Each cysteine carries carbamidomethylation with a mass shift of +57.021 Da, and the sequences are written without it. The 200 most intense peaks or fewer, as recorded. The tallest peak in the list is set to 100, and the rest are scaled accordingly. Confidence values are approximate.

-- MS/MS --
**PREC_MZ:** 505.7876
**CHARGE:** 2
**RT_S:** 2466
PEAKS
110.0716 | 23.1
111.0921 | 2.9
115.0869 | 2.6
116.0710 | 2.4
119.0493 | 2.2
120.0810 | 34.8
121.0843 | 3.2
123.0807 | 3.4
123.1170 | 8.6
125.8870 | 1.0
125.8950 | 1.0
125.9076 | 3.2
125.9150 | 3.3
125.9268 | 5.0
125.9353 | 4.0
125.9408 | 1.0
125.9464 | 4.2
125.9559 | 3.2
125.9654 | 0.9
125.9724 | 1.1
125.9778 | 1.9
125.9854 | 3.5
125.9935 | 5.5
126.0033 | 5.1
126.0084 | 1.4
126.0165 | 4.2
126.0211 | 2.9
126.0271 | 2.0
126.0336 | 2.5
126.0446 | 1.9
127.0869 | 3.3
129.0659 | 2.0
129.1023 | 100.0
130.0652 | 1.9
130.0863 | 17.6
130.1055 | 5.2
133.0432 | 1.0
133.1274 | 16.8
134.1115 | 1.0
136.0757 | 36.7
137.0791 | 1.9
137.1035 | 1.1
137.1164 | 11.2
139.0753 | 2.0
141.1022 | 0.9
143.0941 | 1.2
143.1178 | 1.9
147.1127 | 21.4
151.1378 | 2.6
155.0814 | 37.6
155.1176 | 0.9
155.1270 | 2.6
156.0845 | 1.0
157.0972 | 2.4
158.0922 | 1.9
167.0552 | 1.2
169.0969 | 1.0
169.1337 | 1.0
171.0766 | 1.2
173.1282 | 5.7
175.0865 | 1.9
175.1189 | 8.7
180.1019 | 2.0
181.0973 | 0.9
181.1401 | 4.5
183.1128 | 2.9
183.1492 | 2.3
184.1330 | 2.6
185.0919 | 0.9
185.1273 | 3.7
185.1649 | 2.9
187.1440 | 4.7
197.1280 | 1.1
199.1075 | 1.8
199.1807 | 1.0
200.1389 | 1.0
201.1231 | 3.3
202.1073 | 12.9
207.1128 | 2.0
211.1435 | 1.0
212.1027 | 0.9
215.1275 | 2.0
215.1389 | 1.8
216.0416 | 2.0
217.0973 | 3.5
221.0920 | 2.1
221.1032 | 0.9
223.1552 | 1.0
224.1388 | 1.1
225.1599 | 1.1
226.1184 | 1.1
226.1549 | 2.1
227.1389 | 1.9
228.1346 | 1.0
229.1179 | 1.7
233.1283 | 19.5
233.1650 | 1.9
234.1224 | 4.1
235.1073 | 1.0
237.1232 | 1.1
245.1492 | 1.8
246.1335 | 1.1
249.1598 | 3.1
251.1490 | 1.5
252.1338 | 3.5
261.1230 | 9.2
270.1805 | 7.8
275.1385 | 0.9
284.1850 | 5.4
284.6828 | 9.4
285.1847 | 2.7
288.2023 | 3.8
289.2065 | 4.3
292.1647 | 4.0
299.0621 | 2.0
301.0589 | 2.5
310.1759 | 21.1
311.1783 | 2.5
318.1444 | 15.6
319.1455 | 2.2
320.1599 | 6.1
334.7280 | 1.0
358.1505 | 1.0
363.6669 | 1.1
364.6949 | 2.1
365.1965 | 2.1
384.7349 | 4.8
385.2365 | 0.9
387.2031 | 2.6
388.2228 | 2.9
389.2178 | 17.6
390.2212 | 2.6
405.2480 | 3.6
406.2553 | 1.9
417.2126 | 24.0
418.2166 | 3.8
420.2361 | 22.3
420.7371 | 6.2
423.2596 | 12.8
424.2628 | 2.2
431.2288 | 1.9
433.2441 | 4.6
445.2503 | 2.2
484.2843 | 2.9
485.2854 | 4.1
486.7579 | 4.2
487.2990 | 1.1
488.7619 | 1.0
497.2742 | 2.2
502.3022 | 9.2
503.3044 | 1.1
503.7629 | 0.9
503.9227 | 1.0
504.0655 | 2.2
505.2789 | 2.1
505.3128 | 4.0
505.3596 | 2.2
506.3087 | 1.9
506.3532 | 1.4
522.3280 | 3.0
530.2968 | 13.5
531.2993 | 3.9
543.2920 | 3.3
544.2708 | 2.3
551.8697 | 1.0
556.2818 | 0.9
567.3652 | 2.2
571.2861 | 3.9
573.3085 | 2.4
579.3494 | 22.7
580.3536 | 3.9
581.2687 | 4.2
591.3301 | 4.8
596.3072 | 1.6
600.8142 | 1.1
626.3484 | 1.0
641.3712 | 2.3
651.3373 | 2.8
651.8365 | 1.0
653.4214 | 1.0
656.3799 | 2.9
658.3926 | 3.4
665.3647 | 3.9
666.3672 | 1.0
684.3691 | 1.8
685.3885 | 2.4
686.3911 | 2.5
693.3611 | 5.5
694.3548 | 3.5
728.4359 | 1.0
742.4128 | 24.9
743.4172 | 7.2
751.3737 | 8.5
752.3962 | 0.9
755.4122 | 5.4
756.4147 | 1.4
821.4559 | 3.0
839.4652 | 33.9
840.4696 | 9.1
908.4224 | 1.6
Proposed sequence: [+43.0058]-KPYGVLYK
Estimated confidence: 99%
Other contenders: none
Elemental formula: C49H75N11O12 | Intensity explained: 45% | Source protein: Ribosome production factor 2 homolog (RPF2, Q9H7B2) | Observed mass: 1009.561 Da | Stretches of unproven order: none
Ions assigned:
129.1023 y1-H2O
130.0863 y1-NH3
130.1055 y1-H2O+i
136.0757 immonium Y
137.0791 immonium Y+i
147.1127 y1
251.1490 b2-H2O
252.1338 b2-NH3
270.1805 internal-GVL
292.1647 y2-H2O
310.1759 y2
311.1783 y2+i
318.1444 internal-PYG
319.1455 internal-PYG+i
320.1599 internal-YGV
405.2480 y3-H2O
406.2553 y3-H2O+i
417.2126 internal-PYGV
418.2166 internal-PYGV+i
420.2361 y7²⁺
420.7371 y7²⁺+i
423.2596 y3
424.2628 y3+i
433.2441 internal-YGVL
497.2742 p-NH3²⁺
522.3280 y4
530.2968 internal-PYGVL
531.2993 internal-PYGVL+i
571.2861 b5-NH3
579.3494 y5
580.3536 y5+i
684.3691 b6-NH3
693.3611 internal-PYGVLY
742.4128 y6
743.4172 y6+i
839.4652 y7
840.4696 y7+i

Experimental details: The sample was sourced from Homo sapiens. Digestion was done with trypsin. Fragmentation used: HCD.